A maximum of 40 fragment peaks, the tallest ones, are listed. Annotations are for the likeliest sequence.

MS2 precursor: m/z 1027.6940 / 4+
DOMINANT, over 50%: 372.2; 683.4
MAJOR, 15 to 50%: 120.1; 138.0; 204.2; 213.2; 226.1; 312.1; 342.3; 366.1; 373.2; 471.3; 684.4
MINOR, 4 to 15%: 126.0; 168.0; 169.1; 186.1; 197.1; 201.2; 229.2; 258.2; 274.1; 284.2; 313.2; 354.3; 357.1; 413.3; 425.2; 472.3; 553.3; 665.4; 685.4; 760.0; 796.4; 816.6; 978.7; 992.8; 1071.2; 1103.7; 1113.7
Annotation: no assignments
Top hit: none found
Precursor neutral mass: 4106.747 Da

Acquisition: The origin of the sample is Homo sapiens. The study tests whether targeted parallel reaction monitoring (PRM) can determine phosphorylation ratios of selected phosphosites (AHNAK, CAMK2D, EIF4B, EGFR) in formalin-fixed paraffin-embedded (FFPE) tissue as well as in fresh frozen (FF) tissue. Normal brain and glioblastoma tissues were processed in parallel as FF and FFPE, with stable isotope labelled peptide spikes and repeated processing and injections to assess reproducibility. Sample details: material: fresh frozen brain tissue; clinical group: normal brain. MS used: Orbitrap Fusion Lumos. Expect fragment mass errors of up to 0.5 m/z.